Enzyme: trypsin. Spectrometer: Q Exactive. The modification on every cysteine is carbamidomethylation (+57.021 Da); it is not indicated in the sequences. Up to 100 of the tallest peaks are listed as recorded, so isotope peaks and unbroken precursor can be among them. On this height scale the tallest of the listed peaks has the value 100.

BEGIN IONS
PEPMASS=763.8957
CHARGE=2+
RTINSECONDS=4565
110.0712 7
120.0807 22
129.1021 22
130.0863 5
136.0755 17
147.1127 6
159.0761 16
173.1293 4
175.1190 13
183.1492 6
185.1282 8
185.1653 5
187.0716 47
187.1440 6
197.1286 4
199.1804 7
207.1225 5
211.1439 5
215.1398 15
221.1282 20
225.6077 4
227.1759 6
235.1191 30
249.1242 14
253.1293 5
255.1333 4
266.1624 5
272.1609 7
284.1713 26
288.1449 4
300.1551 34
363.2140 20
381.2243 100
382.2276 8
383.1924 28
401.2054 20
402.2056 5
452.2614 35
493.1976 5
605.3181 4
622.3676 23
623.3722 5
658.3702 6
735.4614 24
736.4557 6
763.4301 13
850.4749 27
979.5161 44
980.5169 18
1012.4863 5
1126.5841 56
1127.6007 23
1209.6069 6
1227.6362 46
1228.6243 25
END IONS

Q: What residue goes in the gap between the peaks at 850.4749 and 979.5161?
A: Between the peaks lies a gap of 129.0412, matching glutamate (E), for which the residue mass is 129.0426.

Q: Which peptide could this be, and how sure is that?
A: {"DALTFEDLGLAPHK": "99%"}

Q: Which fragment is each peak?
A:
| m/z | ion |
|---|---|
| 110.0712 | imm(H) |
| 120.0807 | imm(F) |
| 129.1021 | y1-H2O |
| 130.0863 | y1-NH3 |
| 147.1127 | y1 |
| 159.0761 | a2 |
| 185.1282 | int AL |
| 187.0716 | b2 |
| 187.1440 | int LT-CO |
| 197.1286 | int LT-H2O |
| 207.1225 | int PH-CO |
| 215.1398 | int LT |
| 221.1282 | int TF-CO |
| 235.1191 | int PH |
| 249.1242 | int TF |
| 266.1624 | y2-H2O |
| 272.1609 | a3 |
| 284.1713 | y2 |
| 300.1551 | b3 |
| 363.2140 | y3-H2O |
| 381.2243 | y3 |
| 382.2276 | y3 isotope |
| 383.1924 | b4-H2O |
| 401.2054 | b4 |
| 402.2056 | b4 isotope |
| 452.2614 | y4 |
| 605.3181 | y11-H2O++ |
| 622.3676 | y6 |
| 623.3722 | y6 isotope |
| 850.4749 | y8 |
| 979.5161 | y9 |
| 980.5169 | y9 isotope |
| 1126.5841 | y10 |
| 1227.6362 | y11 |

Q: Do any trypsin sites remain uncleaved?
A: No, none.